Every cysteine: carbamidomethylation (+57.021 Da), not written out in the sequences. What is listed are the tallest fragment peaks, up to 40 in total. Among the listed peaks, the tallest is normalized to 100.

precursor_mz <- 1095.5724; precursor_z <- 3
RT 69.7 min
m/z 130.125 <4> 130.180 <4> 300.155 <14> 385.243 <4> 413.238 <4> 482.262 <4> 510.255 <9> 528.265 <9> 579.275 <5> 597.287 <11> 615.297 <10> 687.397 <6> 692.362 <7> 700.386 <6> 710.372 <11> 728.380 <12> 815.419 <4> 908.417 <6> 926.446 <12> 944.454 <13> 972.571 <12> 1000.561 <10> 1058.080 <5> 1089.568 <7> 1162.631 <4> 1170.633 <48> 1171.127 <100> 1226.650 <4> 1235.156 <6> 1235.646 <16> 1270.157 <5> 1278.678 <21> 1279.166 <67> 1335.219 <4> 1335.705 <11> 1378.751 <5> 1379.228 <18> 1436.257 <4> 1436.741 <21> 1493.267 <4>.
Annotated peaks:
mz,ion
972.571,y10
687.397,y13++
1000.561,y19++
1058.080,y20++
1171.127,y22++
1235.646,y23++
1279.166,y24++
1335.705,y25++
1379.228,y26++
1436.741,y27++
1493.267,y28++
300.155,b3
413.238,b4
528.265,b5
615.297,b6
728.380,b7
815.419,b8
944.454,b9
1162.631,y22-NH3++
1226.650,y23-H2O++
1270.157,y24-H2O++
510.255,b5-H2O
597.287,b6-H2O
710.372,b7-H2O
926.446,b9-H2O
385.243,a4
700.386,a7
1089.568,precursor-H2O+++
Possible identities:
- EGLLDSISEPQ[Deamidated]DGQQSLLSWKPSGSVLATIK (80%)
- EGLLDSISEPQDGQQSLLSWKPSGSVLATIK picked at isotope +1 (5%)
From protein: Elongator complex protein 1 (elp1, O59704) | Species: Schizosaccharomyces pombe | Observed mass: 3283.695 Da

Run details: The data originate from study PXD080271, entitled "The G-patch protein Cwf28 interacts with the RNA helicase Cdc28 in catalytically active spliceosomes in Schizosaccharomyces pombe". The biological material was derived from Schizosaccharomyces pombe. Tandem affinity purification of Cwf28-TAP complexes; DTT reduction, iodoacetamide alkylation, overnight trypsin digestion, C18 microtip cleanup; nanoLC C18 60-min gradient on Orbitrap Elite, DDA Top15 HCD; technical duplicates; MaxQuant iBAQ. Sample conditions: strain: h- cwf28-TAP::KanMX4; genotype: Cwf28 C-terminally TAP-tagged; material: tandem affinity purification eluate from cells; treatment: bait: Cwf28-TAP; medium: YE + 5S, 32 °C; extract: tandem affinity purification, tryptic digest. The enzyme used for digestion was trypsin. The instrument in this experiment was LTQ Orbitrap Elite; ions were fragmented by HCD.